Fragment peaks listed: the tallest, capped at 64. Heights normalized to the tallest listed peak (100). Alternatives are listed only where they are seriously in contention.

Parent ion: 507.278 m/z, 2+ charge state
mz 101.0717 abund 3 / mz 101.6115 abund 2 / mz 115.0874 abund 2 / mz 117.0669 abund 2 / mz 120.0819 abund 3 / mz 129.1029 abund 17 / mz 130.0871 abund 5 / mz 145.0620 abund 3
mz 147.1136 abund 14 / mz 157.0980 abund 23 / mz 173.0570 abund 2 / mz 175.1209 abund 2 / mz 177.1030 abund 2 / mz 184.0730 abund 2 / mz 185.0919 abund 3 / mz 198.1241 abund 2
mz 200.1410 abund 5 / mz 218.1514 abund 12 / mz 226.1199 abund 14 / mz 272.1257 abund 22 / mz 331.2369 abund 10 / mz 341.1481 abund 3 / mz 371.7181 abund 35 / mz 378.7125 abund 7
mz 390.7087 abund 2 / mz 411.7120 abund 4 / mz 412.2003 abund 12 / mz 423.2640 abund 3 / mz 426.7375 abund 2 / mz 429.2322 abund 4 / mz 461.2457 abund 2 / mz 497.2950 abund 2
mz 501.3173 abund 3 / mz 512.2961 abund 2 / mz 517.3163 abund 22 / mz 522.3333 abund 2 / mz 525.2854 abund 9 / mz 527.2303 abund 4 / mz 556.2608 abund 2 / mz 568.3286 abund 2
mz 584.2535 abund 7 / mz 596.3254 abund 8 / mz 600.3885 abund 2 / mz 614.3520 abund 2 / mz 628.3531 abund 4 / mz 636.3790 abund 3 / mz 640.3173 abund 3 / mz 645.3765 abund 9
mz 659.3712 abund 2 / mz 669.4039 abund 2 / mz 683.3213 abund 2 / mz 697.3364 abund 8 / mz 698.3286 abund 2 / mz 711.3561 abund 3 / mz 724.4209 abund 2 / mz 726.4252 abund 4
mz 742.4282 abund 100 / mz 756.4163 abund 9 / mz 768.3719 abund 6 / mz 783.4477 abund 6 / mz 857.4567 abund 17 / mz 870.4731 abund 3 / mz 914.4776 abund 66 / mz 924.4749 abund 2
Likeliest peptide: VGDPQWLAK
Chance of being right: 99%
Alternative assignments: none found
PTMs: none
Theoretical neutral mass: 1012.5342 Da
Cleavages seen: 8 of 8
Source protein: YtxH-like protein (DEACI_0706, A0A8S0XV74)
Protein positions: 50-58
Order not fixed by the main ion series: none
Peaks accounted for: 101.0717 [immonium Q]; 129.1029 [a2]; 130.0871 [y1-NH3]; 145.0620 [int. GD-CO]; 147.1136 [y1]; 157.0980 [b2]; 173.0570 [int. GD]; 198.1241 [int. PQ-CO]; 200.1410 [y2-H2O]; 218.1514 [y2]; 226.1199 [int. PQ]; 272.1257 [b3]; 331.2369 [y3]; 341.1481 [int. DPQ]; 371.7181 [y6²⁺]; 412.2003 [int. PQW]; 429.2322 [y7²⁺]; 517.3163 [y4]; 525.2854 [int. PQWL]; 527.2303 [int. DPQW]; 596.3254 [int. PQWLA]; 628.3531 [y5-NH3]; 645.3765 [y5]; 683.3213 [b6]; 742.4282 [y6]; 857.4567 [y7]; 914.4776 [y8]

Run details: The sample was prepared from Acididesulfobacillus acetoxydans. The sample: strain: DSM 29876; material: cells; medium: anoxic basal medium with glycerol and yeast extract; time: mid-exponential phase; treatment: nitrate as electron acceptor (20 mM nitrate). The proteins had been digested by trypsin. Run on Orbitrap Exploris 480, fragmented with HCD.